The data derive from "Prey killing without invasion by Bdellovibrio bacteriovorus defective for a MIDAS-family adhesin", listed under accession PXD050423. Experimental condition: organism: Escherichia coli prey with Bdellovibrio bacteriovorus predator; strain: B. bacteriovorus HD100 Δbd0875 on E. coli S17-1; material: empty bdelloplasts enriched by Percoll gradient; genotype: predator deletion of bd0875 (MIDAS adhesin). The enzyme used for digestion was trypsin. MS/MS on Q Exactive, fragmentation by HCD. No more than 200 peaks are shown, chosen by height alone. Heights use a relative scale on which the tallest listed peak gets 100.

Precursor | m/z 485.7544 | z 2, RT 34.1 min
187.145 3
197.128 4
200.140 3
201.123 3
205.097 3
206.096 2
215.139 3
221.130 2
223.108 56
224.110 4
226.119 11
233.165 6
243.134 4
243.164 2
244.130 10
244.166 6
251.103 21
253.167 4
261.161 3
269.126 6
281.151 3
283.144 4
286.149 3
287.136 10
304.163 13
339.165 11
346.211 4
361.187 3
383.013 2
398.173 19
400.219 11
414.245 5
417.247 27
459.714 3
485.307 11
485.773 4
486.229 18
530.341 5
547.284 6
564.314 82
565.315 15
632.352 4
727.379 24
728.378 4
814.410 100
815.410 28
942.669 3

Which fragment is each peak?
304.163 [y2] | 417.247 [y3] | 564.314 [y4] | 727.379 [y5] | 814.410 [y6] | 244.130 [b3] | 286.149 [y2-18] | 287.136 [y2-17] | 400.219 [y3-17] | 547.284 [y4-17] | 226.119 [b3-18] | 215.139 [LE-28 internal] | 223.108 [SY-28 internal] | 233.165 [FL-28 internal] | 243.134 [LE internal] | 251.103 [SY internal] | 261.161 [FL internal] | 398.173 [SYF internal] | 224.110 [SY-28 internal isotope] | 565.315 [y4 isotope] | 728.378 [y5 isotope] | 815.410 [y6 isotope]

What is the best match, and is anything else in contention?
#1 GVSYFLER	almost certain, 99%

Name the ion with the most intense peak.
The ion y6 accounts for m/z 814.410: the last 6 residues (SYFLER), charge 1+.

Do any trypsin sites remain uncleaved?
No, none.